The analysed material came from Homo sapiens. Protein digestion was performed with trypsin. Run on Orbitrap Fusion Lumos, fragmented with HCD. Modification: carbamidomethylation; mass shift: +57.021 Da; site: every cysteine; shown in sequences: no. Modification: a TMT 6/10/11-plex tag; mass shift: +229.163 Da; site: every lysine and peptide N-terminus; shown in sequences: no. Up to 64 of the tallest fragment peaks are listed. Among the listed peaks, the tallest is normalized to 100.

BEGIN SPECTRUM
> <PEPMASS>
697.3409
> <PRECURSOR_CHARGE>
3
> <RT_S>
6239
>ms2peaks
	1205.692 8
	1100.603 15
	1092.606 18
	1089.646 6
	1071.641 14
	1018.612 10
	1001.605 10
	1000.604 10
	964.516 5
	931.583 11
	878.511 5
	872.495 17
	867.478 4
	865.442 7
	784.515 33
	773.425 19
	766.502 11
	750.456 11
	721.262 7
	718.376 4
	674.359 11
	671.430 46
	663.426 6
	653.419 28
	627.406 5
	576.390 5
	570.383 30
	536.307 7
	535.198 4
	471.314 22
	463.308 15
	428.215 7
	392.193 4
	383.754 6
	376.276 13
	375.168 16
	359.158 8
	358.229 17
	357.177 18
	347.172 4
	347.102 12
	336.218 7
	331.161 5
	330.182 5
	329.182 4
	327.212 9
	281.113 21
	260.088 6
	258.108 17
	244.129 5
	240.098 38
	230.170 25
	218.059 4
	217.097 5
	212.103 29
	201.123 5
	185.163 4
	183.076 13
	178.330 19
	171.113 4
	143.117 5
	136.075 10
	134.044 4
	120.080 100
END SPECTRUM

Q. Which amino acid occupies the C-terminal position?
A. Aspartate, i.e. D.

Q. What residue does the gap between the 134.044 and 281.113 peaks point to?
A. They sit 147.069 apart, and that matches phenylalanine (F) (residue mass 147.068).

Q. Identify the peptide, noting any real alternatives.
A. {"QLVTLFSAPNYCGEFD": "99%"}

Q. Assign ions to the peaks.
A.
120.080,F immonium
134.044,y1
136.075,Y immonium
201.123,int VT
212.103,int PN
218.059,int CG
230.170,cleaved tag
281.113,y2
347.102,int CGE
358.229,b1
375.168,int PNY
471.314,b2
535.198,int PNYC
570.383,b3
653.419,b4-H2O
671.430,b4
721.262,int PNYCGE
766.502,b5-H2O
784.515,b5
931.583,b6
1000.604,b7-H2O
1001.605,b7-H2O+i
1018.612,b7
1071.641,b8-H2O
1089.646,b8

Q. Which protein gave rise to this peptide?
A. Serine/threonine-protein phosphatase PP1-alpha catalytic subunit (PPP1CA, P62136), residues 262 to 277; the same sequence is also encoded elsewhere (other genes: 2).